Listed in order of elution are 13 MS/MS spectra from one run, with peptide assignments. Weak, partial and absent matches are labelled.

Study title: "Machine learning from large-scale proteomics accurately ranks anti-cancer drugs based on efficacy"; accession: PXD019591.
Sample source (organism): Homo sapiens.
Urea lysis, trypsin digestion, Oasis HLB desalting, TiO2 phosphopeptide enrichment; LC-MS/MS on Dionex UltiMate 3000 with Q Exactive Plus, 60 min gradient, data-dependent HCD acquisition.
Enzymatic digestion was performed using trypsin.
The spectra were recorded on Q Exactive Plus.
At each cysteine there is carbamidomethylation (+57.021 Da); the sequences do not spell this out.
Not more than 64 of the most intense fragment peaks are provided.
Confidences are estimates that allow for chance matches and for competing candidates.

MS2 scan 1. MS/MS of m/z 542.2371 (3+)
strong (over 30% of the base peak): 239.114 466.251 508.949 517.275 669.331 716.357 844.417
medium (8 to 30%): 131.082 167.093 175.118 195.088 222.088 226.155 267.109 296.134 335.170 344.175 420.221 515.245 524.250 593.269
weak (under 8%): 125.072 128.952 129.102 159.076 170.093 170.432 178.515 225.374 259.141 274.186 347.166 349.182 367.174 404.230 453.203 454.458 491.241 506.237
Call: HEVSASTQST[+79.9663]PASSR
Certainty: low, 45%
Runners-up: HEVSASTQS[+79.9663]TPASSR, low, 40%; HEVSAS[+79.9663]TQSTPASSR, very low, 5%
The site of the modification is ambiguous.
Protein match: Spectrin beta chain, non-erythrocytic 1 (SPTBN1, Q01082); Organism: Homo sapiens
Assignments under the best match:
175.118,y1
349.182,y3
420.221,y4
517.275,y5
259.141,y5^2
267.109,b2
453.203,b4
524.250,b5
344.175,y7-98^2
506.237,b5-18
593.269,b6-18
239.114,a2

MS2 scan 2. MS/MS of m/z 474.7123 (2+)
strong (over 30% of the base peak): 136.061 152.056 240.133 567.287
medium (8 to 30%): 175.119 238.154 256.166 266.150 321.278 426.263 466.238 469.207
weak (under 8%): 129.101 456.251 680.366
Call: S[+79.9663]TLTYQR
Certainty: low, 60%
Runners-up: ST[+79.9663]LTYQR, low, 40%
The site of the modification is ambiguous.
Protein match: Plakophilin-4 (PKP4, Q99569); Organism: Homo sapiens
Assignments under the best match:
175.119,y1
466.238,y3
567.287,y4
680.366,y5

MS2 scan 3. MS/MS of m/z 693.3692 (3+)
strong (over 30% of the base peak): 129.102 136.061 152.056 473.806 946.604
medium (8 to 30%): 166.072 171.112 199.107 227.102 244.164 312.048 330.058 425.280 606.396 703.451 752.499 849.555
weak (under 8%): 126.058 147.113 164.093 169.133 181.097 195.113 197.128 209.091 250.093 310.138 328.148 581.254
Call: TPEPSS[+79.9663]PVKEPPPVLAKPK
Certainty: medium, 70%
Runners-up: TPEPS[+79.9663]SPVKEPPPVLAKPK, very low, 20%
The site of the modification is ambiguous.
Protein match: Myopalladin (MYPN, Q86TC9); Organism: Homo sapiens
Assignments under the best match:
147.113,y1
244.164,y2
752.499,y7
849.555,y8
425.280,y8^2
946.604,y9
473.806,y9^2
199.107,b2
328.148,b3
129.102,y1-18
181.097,b2-18
310.138,b3-18
581.254,b6-98
171.112,a2
606.396,internal-PPVLAK

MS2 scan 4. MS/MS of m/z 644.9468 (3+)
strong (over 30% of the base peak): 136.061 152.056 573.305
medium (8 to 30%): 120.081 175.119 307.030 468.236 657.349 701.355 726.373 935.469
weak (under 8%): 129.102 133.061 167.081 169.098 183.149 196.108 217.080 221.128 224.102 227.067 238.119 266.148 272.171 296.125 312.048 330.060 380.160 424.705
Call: TS[+79.9663]PSS[+79.9663]PAPLPHQEATPR
Certainty: low, 55%
Runners-up: TS[+79.9663]PS[+79.9663]SPAPLPHQEATPR, very low, 15%; T[+79.9663]SPSS[+79.9663]PAPLPHQEATPR, very low, 5%; TSPS[+79.9663]S[+79.9663]PAPLPHQEATPR, very low, 5%; anything else, very low, 20%
The site of the modification is ambiguous.
Assignments under the best match:
175.119,y1
272.171,y2
573.305,y5
701.355,y6
935.469,y8
468.236,y8^2
657.349,y12^2
266.148,internal-PAP

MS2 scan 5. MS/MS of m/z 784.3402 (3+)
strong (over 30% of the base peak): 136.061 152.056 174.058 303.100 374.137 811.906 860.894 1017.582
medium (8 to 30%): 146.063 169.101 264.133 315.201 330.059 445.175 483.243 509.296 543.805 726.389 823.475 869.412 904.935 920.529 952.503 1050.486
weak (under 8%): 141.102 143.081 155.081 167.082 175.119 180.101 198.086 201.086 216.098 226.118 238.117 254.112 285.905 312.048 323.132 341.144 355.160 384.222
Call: [+42.0106]-MEAAADGPAETQSPVEKDS[+79.9663]PAK
Certainty: fairly high, 90%
Modifications: acetylation on the N-terminus and phosphorylation on S19; Backbone bonds with an ion: 7 of 21
Assignments:
315.201,y3
1050.486,y9
860.894,y16^2
174.058,b1
303.100,b2
374.137,b3
445.175,b4
384.222,y4-98
952.503,y9-98
811.906,y16-98^2
869.412,y17-98^2
904.935,y18-98^2
146.063,a1
143.081,internal-AA
155.081,internal-GP
198.086,internal-QS-18
201.086,internal-EA
216.098,internal-QS
226.118,internal-GPA
341.144,internal-ADGP
355.160,internal-GPAE

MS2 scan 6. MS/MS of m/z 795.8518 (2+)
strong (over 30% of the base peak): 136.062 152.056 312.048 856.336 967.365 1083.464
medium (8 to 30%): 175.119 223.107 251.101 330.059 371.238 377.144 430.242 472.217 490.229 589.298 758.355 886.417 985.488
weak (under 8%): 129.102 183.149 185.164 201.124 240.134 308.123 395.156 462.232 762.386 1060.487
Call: SYGSLVQSACS[+79.9663]PVR
Certainty: fairly high, 95%
Modifications: phosphorylation on S11; Backbone bonds with an ion: 7 of 13; Protein match: LysM and putative peptidoglycan-binding domain-containing protein 1 (LYSMD1, Q96S90); Organism: Homo sapiens
Assignments:
175.119,y1
371.238,y3
856.336,y7
1083.464,y9
251.101,b2
308.123,b3
395.156,b4
758.355,y7-98
886.417,y8-98
967.365,y8-17
985.488,y9-98
377.144,b4-18
490.229,b5-18
589.298,b6-18
223.107,a2
201.124,internal-SL

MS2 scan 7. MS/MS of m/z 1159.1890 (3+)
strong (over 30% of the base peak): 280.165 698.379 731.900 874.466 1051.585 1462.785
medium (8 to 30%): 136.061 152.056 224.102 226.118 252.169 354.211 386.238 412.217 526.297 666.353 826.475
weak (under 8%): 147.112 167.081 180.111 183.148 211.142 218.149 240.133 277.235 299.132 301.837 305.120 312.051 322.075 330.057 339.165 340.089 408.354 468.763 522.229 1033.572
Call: ATS[+79.9663]PLCTSTASMVSSS[+79.9663]PSTPSNIPQKPSQPAAK
Certainty: very low, 30%
Runners-up: ATS[+79.9663]PLCTSTASMVS[+79.9663]SSPSTPSNIPQKPSQPAAK, very low, 10%; ATS[+79.9663]PLCTSTASMVSS[+79.9663]SPSTPSNIPQKPSQPAAK, very low, 10%; ATS[+79.9663]PLCTSTAS[+79.9663]MVSSSPSTPSNIPQKPSQPAAK, very low, 5%; anything else, low, 45%
The site of the modification is ambiguous.
Assignments under the best match:
147.112,y1
218.149,y2
386.238,y4
698.379,y7
826.475,y8
1051.585,y10
526.297,y10^2
1462.785,y14
731.900,y14^2
874.466,y17^2
340.089,b3
468.763,y9-18^2
1033.572,y10-18
322.075,b3-18
339.165,b4-98
183.148,internal-PL-28
211.142,internal-PL
226.118,internal-PQ
240.133,internal-PAA
299.132,internal-PSN
354.211,internal-PQK
412.217,internal-PSNI
666.353,internal-PQKPSQ

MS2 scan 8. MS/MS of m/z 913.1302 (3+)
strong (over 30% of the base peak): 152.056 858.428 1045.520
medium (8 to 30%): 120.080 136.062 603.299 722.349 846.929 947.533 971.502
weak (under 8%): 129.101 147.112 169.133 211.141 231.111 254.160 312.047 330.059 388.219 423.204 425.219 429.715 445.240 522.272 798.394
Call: FIPRPPS[+79.9663]VAPPPMVAEIPSAGTGPGSK
Certainty: fairly high, 90%
Modifications: phosphorylation on S7; Backbone bonds with an ion: 8 of 26; Protein match: Y-box-binding protein 2 (YBX2, Q9Y2T7); Organism: Homo sapiens
Assignments:
147.112,y1
388.219,y4
445.240,y5
603.299,y7
858.428,y10
429.715,y10^2
971.502,y11
798.394,y17^2
846.929,y18^2
1045.520,b9
129.101,y1-18
947.533,b9-98
211.141,internal-IP
254.160,internal-PR
423.204,internal-PPPM
425.219,internal-PPMV
522.272,internal-PPPMV
120.080,Imm-F

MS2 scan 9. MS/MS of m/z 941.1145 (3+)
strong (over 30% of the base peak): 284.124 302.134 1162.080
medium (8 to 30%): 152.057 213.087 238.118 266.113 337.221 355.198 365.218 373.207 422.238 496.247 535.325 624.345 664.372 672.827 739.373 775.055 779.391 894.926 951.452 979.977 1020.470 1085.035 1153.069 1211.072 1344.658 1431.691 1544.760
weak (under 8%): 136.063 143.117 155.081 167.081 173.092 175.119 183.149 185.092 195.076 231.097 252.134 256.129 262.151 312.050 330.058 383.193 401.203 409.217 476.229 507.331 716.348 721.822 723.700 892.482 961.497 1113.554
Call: ETAVPGPLGIEDISPNLS[+79.9663]PDDKSFSR
Certainty: high, 99%
Modifications: phosphorylation on S18; Backbone bonds with an ion: 11 of 25; Protein match: TP53-binding protein 1 (TP53BP1, Q12888); Organism: Homo sapiens
Assignments:
175.119,y1
262.151,y2
409.217,y3
496.247,y4
624.345,y5
739.373,y6
951.452,y8
476.229,y8^2
721.822,y12^2
1211.072,y22^2
231.097,b2
302.134,b3
401.203,b4
1020.470,y9-98
1344.658,y12-98
672.827,y12-98^2
1431.691,y13-98
716.348,y13-98^2
1544.760,y14-98
894.926,y16-98^2
979.977,y18-98^2
1085.035,y20-98^2
1113.554,y21-98^2
1162.080,y22-98^2
213.087,b2-18
284.124,b3-18
383.193,b4-18
373.207,a4
155.081,internal-PG
167.081,internal-SP-18
173.092,internal-TA
185.092,internal-SP
252.134,internal-PGP
365.218,internal-PGPL
422.238,internal-PGPLG
535.325,internal-PGPLGI

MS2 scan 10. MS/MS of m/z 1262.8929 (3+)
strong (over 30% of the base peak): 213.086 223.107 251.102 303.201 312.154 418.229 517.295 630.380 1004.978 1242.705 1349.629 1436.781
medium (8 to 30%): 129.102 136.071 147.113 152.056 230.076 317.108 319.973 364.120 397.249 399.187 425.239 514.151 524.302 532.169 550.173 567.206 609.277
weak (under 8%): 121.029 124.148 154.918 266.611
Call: SYNDSPDVIVEAQFDGS[+79.9663]DSEDGHGITQNVLVDGVK
Certainty: low, 50%
Runners-up: SYNDSPDVIVEAQFDGSDS[+79.9663]EDGHGITQNVLVDGVK, low, 40%
The site of the modification is ambiguous.
Protein match: DIS3-like exonuclease 2 (DIS3L2, Q8IYB7); Organism: Homo sapiens
Assignments under the best match:
147.113,y1
303.201,y3
418.229,y4
517.295,y5
630.380,y6
1242.705,y12
1436.781,y14
251.102,b2
567.206,b5
129.102,y1-18
1004.978,y20-98^2
1349.629,y26-98^2
550.173,b5-17
223.107,a2
213.086,internal-PD
230.076,internal-ND
312.154,internal-PDV
317.108,internal-NDS
399.187,internal-SPDV
425.239,internal-PDVI

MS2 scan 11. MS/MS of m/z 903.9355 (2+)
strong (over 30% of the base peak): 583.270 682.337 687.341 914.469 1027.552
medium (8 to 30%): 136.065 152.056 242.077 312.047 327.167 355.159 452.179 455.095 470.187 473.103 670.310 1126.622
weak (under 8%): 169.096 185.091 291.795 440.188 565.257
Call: DGS[+79.9663]IDLVINLPNNNTK
Certainty: fairly high, 90%
Modifications: phosphorylation on S3; Backbone bonds with an ion: 4 of 15; Protein match: Carbamoyl-phosphate synthase [ammonia], mitochondrial (CPS1, P31327); Organism: Homo sapiens
Assignments:
687.341,y6
914.469,y8
1027.552,y9
1126.622,y10
670.310,y6-17
242.077,b3-98
355.159,b4-98
470.187,b5-98
583.270,b6-98
682.337,b7-98
440.188,internal-PNNN

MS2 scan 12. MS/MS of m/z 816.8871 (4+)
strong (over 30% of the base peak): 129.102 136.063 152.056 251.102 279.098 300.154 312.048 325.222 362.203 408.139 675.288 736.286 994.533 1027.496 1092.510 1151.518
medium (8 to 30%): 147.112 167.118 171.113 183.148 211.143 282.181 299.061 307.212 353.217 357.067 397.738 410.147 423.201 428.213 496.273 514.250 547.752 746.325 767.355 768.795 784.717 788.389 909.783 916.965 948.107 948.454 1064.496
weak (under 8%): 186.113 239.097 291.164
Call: KIT[+79.9663]PPSS[+79.9663]PHSLTSTLVSLGHEEALEMAGSK
Certainty: very low, 30%
Runners-up: KIT[+79.9663]PPS[+79.9663]SPHSLTSTLVSLGHEEALEMAGSK, very low, 5%; KIT[+79.9663]PPSSPHS[+79.9663]LTSTLVSLGHEEALEMAGSK, very low, 5%; KIT[+79.9663]PPSSPHSLTSTLVS[+79.9663]LGHEEALEMAGSK, very low, 5%; anything else, low, 55%
The site of the modification is ambiguous.
Assignments under the best match:
147.112,y1
291.164,y3
362.203,y4
1064.496,y10
948.107,y27^3
423.201,b3
129.102,y1-18
788.389,y8-18
325.222,b3-98
300.154,b5-18^2
547.752,b10-98^2
1092.510,b20-17^2

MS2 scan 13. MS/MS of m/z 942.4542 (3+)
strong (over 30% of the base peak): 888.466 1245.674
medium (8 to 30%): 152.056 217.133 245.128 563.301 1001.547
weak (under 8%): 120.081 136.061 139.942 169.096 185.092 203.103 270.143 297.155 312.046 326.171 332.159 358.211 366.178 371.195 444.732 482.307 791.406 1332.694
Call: VSTTTDS[+79.9663]PVSPAQAASPFIPLDELSSK
Certainty: very low, 20%
Runners-up: VSTTTDSPVS[+79.9663]PAQAASPFIPLDELSSK, very low, 20%; VS[+79.9663]TTTDSPVSPAQAASPFIPLDELSSK, very low, 10%; anything else, low, 50%
The site of the modification is ambiguous.
Assignments under the best match:
563.301,y5
791.406,y7
888.466,y8
444.732,y8^2
1001.547,y9
1245.674,y11
1332.694,y12
169.096,b2-18
270.143,b3-18
371.195,b4-18
185.092,internal-SP
203.103,internal-TT
217.133,internal-PF-28
245.128,internal-PF
297.155,internal-PAQ
326.171,internal-PLD
332.159,internal-SPF
358.211,internal-PFI
120.081,Imm-F